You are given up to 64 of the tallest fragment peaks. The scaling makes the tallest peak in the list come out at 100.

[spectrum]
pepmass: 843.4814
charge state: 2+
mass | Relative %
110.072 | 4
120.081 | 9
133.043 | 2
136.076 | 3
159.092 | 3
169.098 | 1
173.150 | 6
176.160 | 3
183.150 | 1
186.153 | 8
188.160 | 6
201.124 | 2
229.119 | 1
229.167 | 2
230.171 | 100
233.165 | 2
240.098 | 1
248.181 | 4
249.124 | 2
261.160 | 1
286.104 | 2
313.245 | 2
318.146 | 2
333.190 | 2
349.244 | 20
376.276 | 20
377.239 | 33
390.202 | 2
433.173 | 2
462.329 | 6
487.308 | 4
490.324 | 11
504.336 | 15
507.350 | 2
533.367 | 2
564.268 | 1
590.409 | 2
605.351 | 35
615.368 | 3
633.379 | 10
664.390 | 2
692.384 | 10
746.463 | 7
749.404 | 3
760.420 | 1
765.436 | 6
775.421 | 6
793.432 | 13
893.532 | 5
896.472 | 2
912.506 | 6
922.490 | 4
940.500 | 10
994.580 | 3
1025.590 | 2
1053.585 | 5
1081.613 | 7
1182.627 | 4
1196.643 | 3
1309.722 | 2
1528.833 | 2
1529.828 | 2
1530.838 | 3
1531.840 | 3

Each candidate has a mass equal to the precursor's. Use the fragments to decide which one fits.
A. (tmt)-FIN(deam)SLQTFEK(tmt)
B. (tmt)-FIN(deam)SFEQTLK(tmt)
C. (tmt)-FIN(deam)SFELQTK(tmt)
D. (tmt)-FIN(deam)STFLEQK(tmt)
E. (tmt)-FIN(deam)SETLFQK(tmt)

(tmt)-FIN(deam)STFLEQK(tmt), candidate D.

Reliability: 99%
Peak identities:
ion	m/z
intact tag	230.171
b3	605.351
b1	377.239
a1	349.244
y1	376.276
y2	504.336
b5	793.432
b2	490.324
y3	633.379
b6	940.500
b4	692.384
Imm-F	120.081
y4	746.463
y7	1081.613
a5	765.436
a6	912.506
b5-H2O	775.421
a2	462.329
y5	893.532
b7	1053.585
b8	1182.627
b6-H2O	922.490
y2-NH3	487.308
y3-H2O	615.368
y8	1196.643
y6	994.580
a4	664.390
int FL-CO	233.165
y9	1309.722
int FLE	390.202
int TF	249.124
int IN(deam)-CO	201.124
a7	1025.590
int IN(deam)	229.119
int FL	261.160